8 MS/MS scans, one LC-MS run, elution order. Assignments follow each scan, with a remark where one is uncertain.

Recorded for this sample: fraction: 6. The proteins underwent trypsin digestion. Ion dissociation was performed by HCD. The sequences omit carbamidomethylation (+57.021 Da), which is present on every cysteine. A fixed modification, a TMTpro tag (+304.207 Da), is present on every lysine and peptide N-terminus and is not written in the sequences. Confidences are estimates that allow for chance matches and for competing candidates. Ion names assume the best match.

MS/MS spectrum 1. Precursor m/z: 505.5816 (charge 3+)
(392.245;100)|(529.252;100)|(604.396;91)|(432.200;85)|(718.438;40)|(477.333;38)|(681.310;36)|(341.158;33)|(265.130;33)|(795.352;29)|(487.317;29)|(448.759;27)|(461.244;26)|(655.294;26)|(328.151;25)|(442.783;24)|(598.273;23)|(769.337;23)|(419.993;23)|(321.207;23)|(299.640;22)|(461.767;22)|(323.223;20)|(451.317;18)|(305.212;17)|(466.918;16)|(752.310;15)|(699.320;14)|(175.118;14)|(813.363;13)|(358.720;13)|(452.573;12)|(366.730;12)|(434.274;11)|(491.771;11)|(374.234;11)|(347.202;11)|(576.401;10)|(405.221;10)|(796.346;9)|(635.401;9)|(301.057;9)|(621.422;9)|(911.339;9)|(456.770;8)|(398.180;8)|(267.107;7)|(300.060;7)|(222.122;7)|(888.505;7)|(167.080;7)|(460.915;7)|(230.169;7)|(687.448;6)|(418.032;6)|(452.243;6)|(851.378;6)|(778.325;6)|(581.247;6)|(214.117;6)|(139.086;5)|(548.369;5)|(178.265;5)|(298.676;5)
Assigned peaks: 175.12 (y1); 214.12 (internal VN); 265.13 (y4^2); 299.64 (y5-H3PO4^2); 305.21 (cleaved tag); 392.25 (b1); 432.20 (y3); 477.33 (a2); 487.32 (b2-H2O); 529.25 (y4); 576.40 (a3); 598.27 (y5-H3PO4); 604.40 (b3); 699.32 (y6-H3PO4); 718.44 (b4); 813.36 (y7-H3PO4); 888.51 (b6-H3PO4); 911.34 (y7)
Matches:
1) SIVNTS[Phospho]PPCR | 0.99
Bonds covered: 6 of 9

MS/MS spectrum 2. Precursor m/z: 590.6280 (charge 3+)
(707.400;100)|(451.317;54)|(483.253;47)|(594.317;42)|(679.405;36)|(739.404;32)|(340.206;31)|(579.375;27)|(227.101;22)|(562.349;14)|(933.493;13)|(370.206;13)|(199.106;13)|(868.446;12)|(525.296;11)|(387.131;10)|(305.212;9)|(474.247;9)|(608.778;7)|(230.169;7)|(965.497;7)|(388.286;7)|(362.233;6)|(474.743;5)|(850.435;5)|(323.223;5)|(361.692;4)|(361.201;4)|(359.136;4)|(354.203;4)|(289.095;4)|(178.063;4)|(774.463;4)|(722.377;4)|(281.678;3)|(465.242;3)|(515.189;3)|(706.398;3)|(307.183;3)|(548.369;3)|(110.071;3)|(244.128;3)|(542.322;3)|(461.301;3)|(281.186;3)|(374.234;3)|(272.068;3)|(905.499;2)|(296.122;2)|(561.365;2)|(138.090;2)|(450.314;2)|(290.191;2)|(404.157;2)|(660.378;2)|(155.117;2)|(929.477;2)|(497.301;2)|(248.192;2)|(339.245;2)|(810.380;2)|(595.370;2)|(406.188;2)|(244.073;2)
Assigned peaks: 199.11 (internal PE-CO); 227.10 (internal PE); 281.68 (y2-NH3^2); 289.10 (internal CQ); 290.19 (y2^2); 305.21 (cleaved tag); 361.69 (y3-NH3^2); 362.23 (b1); 370.21 (y3^2); 387.13 (internal PEC); 451.32 (y1); 474.25 (y5-H2O^2); 474.74 (y5-NH3^2); 483.25 (y5^2); 497.30 (a2); 515.19 (internal PECQ); 525.30 (b2); 561.37 (y2-H2O); 562.35 (y2-NH3); 579.38 (y2); 594.32 (b3-H3PO4); 707.40 (b4-H3PO4); 722.38 (y3-NH3); 739.40 (y3); 850.44 (y4-H2O); 868.45 (y4); 933.49 (b6-H3PO4); 965.50 (y5)
Matches:
1) GYS[Phospho]IPECQK | 0.99
Bonds covered: 7 of 8

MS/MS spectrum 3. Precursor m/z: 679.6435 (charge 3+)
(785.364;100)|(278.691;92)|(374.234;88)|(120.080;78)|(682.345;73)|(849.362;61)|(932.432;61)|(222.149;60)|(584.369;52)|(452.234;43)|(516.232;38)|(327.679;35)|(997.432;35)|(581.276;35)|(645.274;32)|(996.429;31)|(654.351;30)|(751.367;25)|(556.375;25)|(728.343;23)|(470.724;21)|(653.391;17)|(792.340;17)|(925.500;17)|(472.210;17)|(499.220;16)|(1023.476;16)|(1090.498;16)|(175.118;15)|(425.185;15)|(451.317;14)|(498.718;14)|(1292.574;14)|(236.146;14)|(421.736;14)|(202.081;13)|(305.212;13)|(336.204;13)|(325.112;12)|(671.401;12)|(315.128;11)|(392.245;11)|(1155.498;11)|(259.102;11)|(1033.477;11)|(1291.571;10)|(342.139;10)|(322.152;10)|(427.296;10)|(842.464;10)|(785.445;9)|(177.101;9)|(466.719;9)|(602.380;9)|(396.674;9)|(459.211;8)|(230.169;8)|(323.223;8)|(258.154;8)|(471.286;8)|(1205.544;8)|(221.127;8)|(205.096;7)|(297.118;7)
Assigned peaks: 120.08 (F immonium); 175.12 (y1); 258.15 (y2-CH4SO); 259.10 (internal SNG); 305.21 (cleaved tag); 322.15 (y2); 396.67 (y6^2); 425.19 (y7^2); 452.23 (y4-CH4SO); 459.21 (y3); 466.72 (y8-CH4SO^2); 471.29 (b2-H3PO4); 472.21 (b1); 498.72 (y8^2); 499.22 (y8^2 13C); 516.23 (y4); 581.28 (y5-CH4SO); 584.37 (b3-H3PO4); 645.27 (y5); 654.35 (a3); 671.40 (b4-H3PO4); 682.35 (b3); 728.34 (y6-CH4SO); 751.37 (b4-H2O); 785.36 (y7-CH4SO); 785.45 (b5-H3PO4); 792.34 (y6); 842.46 (b6-H3PO4); 849.36 (y7); 932.43 (y8-CH4SO); 996.43 (y8); 997.43 (y8 13C); 1023.48 (b7-H2O); 1033.48 (y9-CH4SO); 1090.50 (y10-CH4SO); 1291.57 (y12-CH4SO); 1292.57 (y12-CH4SO 13C)
Matches:
1) S[Phospho]PISNGTFGFEGHM[Oxidation]R | 0.99
Bonds covered: 10 of 14

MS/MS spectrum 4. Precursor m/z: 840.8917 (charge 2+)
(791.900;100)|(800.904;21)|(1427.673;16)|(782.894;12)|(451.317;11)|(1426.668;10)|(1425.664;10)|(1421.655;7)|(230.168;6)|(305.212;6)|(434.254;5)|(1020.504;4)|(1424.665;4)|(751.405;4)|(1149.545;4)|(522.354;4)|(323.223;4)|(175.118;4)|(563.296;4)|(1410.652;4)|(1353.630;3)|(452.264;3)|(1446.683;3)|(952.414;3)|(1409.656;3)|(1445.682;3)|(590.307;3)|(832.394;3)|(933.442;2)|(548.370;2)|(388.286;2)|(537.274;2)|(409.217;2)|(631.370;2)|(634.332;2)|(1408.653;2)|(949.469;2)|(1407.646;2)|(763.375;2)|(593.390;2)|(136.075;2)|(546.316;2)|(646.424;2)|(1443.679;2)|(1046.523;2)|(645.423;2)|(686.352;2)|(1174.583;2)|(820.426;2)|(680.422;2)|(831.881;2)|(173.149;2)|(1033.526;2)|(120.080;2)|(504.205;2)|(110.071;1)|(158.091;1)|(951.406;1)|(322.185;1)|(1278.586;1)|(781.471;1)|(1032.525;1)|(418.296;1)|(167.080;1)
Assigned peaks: 120.08 (F immonium); 158.09 (y1-NH3); 175.12 (y1); 305.21 (cleaved tag); 322.19 (y2); 409.22 (y3); 434.25 (b1); 537.27 (y4); 563.30 (b2); 634.33 (b3); 751.41 (y6); 763.38 (b4); 791.90 (precursor-H3PO4^2); 820.43 (y7-H3PO4); 831.88 (precursor-H2O^2); 832.39 (b5-H3PO4); 933.44 (b6-H3PO4); 949.47 (y8-H3PO4); 1020.50 (y9-H3PO4); 1046.52 (b7-H3PO4); 1149.55 (y10-H3PO4); 1174.58 (b8-H3PO4)
Matches:
1) EEAES[Phospho]TLQSFR | 0.98
Bonds covered: 9 of 10

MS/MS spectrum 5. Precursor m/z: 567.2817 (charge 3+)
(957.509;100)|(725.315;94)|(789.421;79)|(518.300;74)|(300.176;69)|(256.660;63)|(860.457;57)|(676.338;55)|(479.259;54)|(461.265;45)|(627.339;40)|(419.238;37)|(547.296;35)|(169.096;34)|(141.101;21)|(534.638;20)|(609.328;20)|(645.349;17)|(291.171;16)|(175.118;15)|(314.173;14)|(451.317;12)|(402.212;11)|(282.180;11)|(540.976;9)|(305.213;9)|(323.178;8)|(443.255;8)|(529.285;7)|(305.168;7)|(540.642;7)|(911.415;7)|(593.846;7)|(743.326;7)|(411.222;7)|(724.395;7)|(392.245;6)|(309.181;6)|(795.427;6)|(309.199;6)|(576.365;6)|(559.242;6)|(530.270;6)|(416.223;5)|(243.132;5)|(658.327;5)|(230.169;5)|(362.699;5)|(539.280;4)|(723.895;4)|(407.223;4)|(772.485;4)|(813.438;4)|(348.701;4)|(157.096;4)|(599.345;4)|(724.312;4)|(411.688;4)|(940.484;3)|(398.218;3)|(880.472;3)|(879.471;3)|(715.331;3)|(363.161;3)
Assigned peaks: 141.10 (internal PA-CO); 169.10 (internal PA); 175.12 (y1); 243.13 (internal LE); 282.18 (internal PAL); 305.21 (cleaved tag); 392.25 (b1); 402.21 (y3-NH3); 411.22 (internal PALE); 419.24 (y3); 461.27 (b2-H3PO4); 479.26 (y8^2); 529.29 (y4-H2O); 530.27 (y4-NH3); 539.28 (internal PALEQ); 547.30 (y4); 559.24 (b2); 645.35 (b4-H3PO4); 658.33 (y5-H2O); 676.34 (y5); 715.33 (a4); 725.32 (b4-H2O); 743.33 (b4); 789.42 (y6); 813.44 (b6-H3PO4); 860.46 (y7); 911.42 (b6); 940.48 (y8-NH3); 957.51 (y8)
Matches:
1) SS[Phospho]PSPALEQPFR | 0.98
Bonds covered: 9 of 11

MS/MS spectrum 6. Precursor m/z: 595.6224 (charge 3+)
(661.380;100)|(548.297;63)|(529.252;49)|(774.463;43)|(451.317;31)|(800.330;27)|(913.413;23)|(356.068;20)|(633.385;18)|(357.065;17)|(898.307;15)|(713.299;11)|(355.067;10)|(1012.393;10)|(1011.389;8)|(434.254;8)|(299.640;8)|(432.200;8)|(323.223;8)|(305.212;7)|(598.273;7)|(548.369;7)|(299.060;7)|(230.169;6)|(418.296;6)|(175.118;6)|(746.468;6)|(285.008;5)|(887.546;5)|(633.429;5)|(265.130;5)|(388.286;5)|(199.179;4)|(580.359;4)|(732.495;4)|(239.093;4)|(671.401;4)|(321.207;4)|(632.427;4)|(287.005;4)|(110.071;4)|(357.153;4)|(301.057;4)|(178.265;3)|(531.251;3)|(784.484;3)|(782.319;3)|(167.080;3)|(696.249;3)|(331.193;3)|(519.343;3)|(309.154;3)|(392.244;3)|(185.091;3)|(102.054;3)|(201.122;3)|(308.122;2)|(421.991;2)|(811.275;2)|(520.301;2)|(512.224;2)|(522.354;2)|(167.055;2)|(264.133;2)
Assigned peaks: 102.05 (E immonium); 175.12 (y1); 201.12 (internal LS); 265.13 (y4^2); 299.64 (y5-H3PO4^2); 305.21 (cleaved tag); 357.15 (y6-H3PO4^2); 432.20 (y3); 434.25 (b1); 512.22 (y4-NH3); 520.30 (a2); 529.25 (y4); 548.30 (b2); 598.27 (y5-H3PO4); 633.39 (a3); 661.38 (b3); 696.25 (y5); 713.30 (y6-H3PO4); 746.47 (a4); 774.46 (b4); 800.33 (y7-H3PO4); 811.28 (y6); 887.55 (b5); 898.31 (y7); 913.41 (y8-H3PO4); 1011.39 (y8); 1012.39 (y8 13C)
Matches:
1) ENLLLSDS[Phospho]PPCR | 0.99
Bonds covered: 10 of 11

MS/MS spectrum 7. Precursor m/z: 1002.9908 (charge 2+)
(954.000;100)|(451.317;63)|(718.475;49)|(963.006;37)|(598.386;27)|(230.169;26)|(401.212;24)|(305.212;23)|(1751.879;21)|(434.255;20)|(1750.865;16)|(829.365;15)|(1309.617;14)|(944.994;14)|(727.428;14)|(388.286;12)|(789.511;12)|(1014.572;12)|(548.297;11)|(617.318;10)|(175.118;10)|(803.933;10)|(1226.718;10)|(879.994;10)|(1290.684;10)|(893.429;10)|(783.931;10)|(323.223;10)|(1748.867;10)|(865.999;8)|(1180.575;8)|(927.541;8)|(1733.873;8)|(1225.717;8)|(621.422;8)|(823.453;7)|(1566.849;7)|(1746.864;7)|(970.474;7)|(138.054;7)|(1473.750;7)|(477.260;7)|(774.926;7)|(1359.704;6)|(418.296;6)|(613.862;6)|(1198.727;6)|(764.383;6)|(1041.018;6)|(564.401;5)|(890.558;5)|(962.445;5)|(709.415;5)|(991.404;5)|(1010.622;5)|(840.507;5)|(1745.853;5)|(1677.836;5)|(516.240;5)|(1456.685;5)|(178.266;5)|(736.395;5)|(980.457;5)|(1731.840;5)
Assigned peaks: 305.21 (cleaved tag); 434.26 (b1); 451.32 (y1); 548.30 (b2); 598.39 (y2); 617.32 (b3-H3PO4); 709.42 (y3-H2O); 727.43 (y3); 764.38 (b4-H3PO4); 840.51 (y4); 893.43 (b5-H3PO4); 927.54 (y5); 954.00 (precursor-H3PO4^2); 980.46 (b6-H3PO4); 991.40 (b5); 1014.57 (y6); 1180.58 (b8-H3PO4); 1290.68 (y8); 1309.62 (b9-H3PO4); 1359.70 (y9-H3PO4); 1456.69 (b10-H3PO4); 1473.75 (y10-H3PO4)
Matches:
1) ENS[Phospho]FESSLEFK | 0.99
Bonds covered: 9 of 10

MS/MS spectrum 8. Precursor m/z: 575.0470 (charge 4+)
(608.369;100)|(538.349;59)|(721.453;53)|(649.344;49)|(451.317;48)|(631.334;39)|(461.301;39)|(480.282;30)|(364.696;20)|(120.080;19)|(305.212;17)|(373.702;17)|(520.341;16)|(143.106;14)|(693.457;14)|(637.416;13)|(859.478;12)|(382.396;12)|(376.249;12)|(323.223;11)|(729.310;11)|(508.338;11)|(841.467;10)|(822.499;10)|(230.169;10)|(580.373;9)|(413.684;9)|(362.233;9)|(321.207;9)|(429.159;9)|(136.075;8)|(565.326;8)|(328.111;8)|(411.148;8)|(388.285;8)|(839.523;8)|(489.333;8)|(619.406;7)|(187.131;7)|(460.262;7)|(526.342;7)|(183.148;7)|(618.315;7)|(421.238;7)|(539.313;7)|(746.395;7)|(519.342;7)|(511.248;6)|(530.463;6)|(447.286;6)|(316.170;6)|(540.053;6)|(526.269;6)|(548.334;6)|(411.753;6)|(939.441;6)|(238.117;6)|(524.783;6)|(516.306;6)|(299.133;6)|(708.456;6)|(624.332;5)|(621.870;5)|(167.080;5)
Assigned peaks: 305.21 (cleaved tag); 376.25 (b1); 447.29 (b2); 451.32 (y1); 516.31 (b3-H3PO4); 520.34 (y2-H2O); 538.35 (y2); 619.41 (y3-H2O); 631.33 (b4-H3PO4); 637.42 (y3); 708.46 (y4); 729.31 (b4); 841.47 (b6-H3PO4); 939.44 (b6)
Matches:
1) AAS[Phospho]DPLLSSVS[Phospho]PAVSK | 0.35
2) AASDPLLS[Phospho]SVS[Phospho]PAVSK | 0.15
3) AAS[Phospho]DPLLSS[Phospho]VSPAVSK | 0.15
4) AASDPLLSS[Phospho]VS[Phospho]PAVSK | 0.15
5) none of these | 0.20